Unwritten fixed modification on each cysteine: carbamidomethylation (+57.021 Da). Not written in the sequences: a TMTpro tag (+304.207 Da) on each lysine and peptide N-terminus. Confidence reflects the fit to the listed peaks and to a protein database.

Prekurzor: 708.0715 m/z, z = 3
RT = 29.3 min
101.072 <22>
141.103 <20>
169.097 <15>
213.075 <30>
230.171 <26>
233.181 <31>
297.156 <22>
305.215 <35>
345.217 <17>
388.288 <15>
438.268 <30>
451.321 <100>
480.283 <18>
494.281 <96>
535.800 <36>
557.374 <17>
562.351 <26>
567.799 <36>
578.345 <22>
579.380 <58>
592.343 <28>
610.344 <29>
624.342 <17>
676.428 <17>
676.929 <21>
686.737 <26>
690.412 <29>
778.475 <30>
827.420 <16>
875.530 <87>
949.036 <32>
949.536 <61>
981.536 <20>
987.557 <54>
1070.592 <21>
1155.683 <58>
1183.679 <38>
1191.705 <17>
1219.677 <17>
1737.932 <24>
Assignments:
  451.32 y1
  579.38 y2
  778.48 y4
  875.53 y5
  438.27 y5 2+
  987.56 b7
  494.28 b7 2+
  567.80 b8 2+
  624.34 b9 2+
  562.35 y2-NH3
  690.41 y3-NH3
  557.37 b2-NH3
  1070.59 b8-CH4SO
  1183.68 b9-CH4SO
  686.74 parent-CH4SO 3+
  141.10 int PA-CO
  169.10 int PA
  297.16 int PAQ
  101.07 Q immonium
  305.22 intact tag
Putative IDs: {"LRPGGSDM[Oxidation]LPAQQK": "90%"}
Modifications: oxidation on M8
Elemental formula: C79[13C]14H158N22[15N]4O27S
Theoretical neutral mass: 2121.1862 Da
Explained intensity: 59%
Cleavages seen: 6 of 13
Measured neutral mass: 2121.193 Da
Stretches of unproven order: L1-D7, A11-Q12

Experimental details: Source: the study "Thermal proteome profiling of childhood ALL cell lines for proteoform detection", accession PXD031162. Sample source (organism): Homo sapiens. Recorded for this sample: material: cells; health: childhood B cell precursor acute lymphoblastic leukemia; extract: soluble protein after heat treatment; fraction: 56. The protein sample was treated with trypsin for digestion. For these measurements the instrument was Q Exactive HF and fragmentation was done by HCD.